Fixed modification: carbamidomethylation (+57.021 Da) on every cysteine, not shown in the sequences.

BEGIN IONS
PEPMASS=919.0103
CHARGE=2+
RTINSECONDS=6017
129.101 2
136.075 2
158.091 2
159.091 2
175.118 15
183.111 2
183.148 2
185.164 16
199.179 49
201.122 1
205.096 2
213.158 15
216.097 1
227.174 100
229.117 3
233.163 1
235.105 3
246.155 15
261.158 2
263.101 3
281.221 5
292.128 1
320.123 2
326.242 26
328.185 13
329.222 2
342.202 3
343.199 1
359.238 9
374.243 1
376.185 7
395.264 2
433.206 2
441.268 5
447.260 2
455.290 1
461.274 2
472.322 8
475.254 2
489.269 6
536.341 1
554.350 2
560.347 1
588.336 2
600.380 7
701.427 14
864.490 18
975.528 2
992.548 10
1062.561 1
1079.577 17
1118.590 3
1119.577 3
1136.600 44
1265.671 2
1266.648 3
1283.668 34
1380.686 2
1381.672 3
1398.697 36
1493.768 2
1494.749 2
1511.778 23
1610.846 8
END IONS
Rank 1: ILVLDFGSQYTQLIAR - high, 99%
Mods: none
Cleavages seen: 14 of 15
From protein: GMP synthase [glutamine-hydrolyzing] (guaA, A0A0K2GB03)
Position in protein: 8-23
Species: Nitrospira moscoviensis
Neutral mass: 1836.006 Da
Peak annotations:
m/z 136.075: imm. Y
m/z 158.091: y1-NH3
m/z 175.118: y1
m/z 185.164: LV-CO internal
m/z 199.179: a2
m/z 201.122: LD-CO internal
m/z 205.096: FG internal
m/z 213.158: LV internal
m/z 216.097: SQ internal
m/z 227.174: b2
m/z 229.117: LD internal
m/z 235.105: DF-CO internal
m/z 246.155: y2
m/z 263.101: DF internal
m/z 292.128: QY internal
m/z 320.123: DFG internal
m/z 326.242: b3
m/z 328.185: VLD internal
m/z 359.238: y3
m/z 376.185: LDF internal
m/z 433.206: LDFG internal
m/z 441.268: LVLD internal
m/z 472.322: y4
m/z 475.254: VLDF internal
m/z 536.341: b5-H2O
m/z 554.350: b5
m/z 600.380: y5
m/z 701.427: b6
m/z 864.490: y7
m/z 975.528: y8-NH3
m/z 992.548: y8
m/z 1062.561: y9-NH3
m/z 1079.577: y9
m/z 1118.590: b10-H2O
m/z 1136.600: b10
m/z 1266.648: y11-NH3
m/z 1283.668: y11
m/z 1380.686: y12-H2O
m/z 1381.672: y12-NH3
m/z 1398.697: y12
m/z 1493.768: y13-H2O
m/z 1494.749: y13-NH3
m/z 1511.778: y13
m/z 1610.846: y14

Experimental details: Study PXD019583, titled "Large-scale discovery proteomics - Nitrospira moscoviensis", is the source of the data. Sample source (organism): Nitrospira moscoviensis. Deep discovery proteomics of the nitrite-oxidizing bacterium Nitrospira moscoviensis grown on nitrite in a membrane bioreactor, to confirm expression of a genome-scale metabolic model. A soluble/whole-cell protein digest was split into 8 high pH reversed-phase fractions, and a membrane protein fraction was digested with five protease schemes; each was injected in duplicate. Protease: trypsin. Instrument = Q Exactive.